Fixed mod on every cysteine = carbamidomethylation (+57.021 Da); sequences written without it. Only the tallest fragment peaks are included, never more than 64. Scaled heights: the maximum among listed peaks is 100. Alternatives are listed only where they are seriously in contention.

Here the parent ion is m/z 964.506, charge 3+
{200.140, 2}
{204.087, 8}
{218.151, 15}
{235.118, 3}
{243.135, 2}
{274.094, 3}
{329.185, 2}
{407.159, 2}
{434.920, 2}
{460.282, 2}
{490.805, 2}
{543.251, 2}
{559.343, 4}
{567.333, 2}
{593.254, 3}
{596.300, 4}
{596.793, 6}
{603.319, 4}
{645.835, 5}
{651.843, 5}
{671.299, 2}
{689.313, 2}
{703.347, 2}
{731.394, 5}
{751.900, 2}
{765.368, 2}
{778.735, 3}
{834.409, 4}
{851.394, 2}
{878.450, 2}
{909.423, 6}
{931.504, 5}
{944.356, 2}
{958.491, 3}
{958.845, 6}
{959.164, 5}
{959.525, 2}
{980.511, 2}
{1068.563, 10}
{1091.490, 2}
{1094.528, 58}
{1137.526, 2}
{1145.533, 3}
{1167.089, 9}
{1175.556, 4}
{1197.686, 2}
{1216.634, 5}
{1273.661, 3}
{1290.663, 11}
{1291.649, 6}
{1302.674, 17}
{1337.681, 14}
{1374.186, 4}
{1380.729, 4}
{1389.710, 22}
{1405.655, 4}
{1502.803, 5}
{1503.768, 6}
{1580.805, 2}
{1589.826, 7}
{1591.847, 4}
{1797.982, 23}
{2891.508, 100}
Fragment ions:
- 200.140: y(2)-H2O
- 218.151: y(2)
- 235.118: int. PH
- 243.135: int. LE
- 329.185: y(3)-H2O
- 460.282: y(4)
- 559.343: y(5)
- 596.300: b(10)++
- 603.319: y(11)++
- 645.835: b(11)++
- 651.843: y(12)++
- 731.394: y(7)
- 751.900: b(13)++
- 765.368: b(6)
- 878.450: b(7)
- 931.504: y(9)
- 958.491: precursor-H2O+++
- 958.845: precursor-NH3+++
- 1068.563: y(10)
- 1094.528: b(9)
- 1167.089: b(21)++
- 1216.634: b(22)++
- 1290.663: b(11)
- 1302.674: y(12)
- 1337.681: b(24)++
- 1389.710: b(12)
- 1502.803: b(13)
- 1589.826: b(14)
- 1797.982: y(17)
- 2891.508: precursor
Hits: {"RFEQGFITDPVVLSPHHTVGDVLEAK": "99%"}
Monoisotopic mass: 2890.4977 Da
Bond coverage: 15 of 25
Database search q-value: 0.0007
Observed mass: 2890.496 Da
Stretches of unproven order: R1-F6, T8-D9, T18-V19, G20-D21, L23-E24, A25-K26

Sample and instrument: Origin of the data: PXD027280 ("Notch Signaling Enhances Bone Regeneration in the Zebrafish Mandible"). Taxonomy: Danio rerio. Sample details: material: regenerating mandible tissue. Proteins were proteolysed with trypsin. MS instrument: Q Exactive HF. The software merged each recognised isotope cluster into one peak at charge 1.